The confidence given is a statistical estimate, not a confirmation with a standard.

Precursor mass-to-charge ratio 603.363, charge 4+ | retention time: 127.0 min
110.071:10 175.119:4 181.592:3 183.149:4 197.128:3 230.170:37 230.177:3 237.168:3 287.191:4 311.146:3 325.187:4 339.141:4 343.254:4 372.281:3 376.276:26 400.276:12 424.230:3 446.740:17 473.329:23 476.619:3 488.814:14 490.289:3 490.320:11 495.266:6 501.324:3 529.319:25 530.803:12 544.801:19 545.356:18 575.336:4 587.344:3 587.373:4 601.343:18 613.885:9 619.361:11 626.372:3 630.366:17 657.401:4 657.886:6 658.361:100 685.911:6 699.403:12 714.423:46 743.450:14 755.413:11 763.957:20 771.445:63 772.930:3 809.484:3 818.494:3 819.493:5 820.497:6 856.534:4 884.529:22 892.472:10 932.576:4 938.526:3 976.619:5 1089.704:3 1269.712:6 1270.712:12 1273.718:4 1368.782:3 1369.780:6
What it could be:
1. [+229.1629]-GLEELLVGGSHLK[+229.1629]ENK[+229.1629]: 0.99
Bonds covered: 15 of 15 | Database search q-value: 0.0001 | Order not shown by the fragments: none
Marked peaks:
  110.071 H immonium
  230.170 tag ion
  287.191 b1
  339.141 GGSH internal
  372.281 a2
  376.276 y1
  400.276 b2
  476.619 y9³⁺
  488.814 y4²⁺
  490.320 y2
  501.324 a3
  529.319 b3
  545.356 y5²⁺
  613.885 y6²⁺
  619.361 y3
  630.366 a4
  657.401 y7²⁺
  658.361 b4
  685.911 y8²⁺
  714.423 y9²⁺
  743.450 a5
  763.957 y10²⁺
  771.445 b5
  820.497 y11²⁺
  856.534 a6
  884.529 b6
  976.619 y4
  1089.704 y5
Probable co-eluting peptide: [+229.1629]-VAPEEHPVLLTEAPLNPK[+229.1629] (4+, m/z 603.85): y2 473.329, y3 587.373, b4 626.372, b5 755.413, b6 892.472

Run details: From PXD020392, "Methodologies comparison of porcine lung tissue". Organism: Sus scrofa domesticus. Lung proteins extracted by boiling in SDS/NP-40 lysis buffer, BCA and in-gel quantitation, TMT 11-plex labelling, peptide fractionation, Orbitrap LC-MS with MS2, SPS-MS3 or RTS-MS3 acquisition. Experimental condition: material: lung tissue; tmt mix: control and hydrogen sulfide inhalation lung samples; fraction: fraction 4. The protein sample was treated with trypsin for digestion. The measurements used Orbitrap Fusion Lumos as the mass spectrometer and HCD for fragmentation.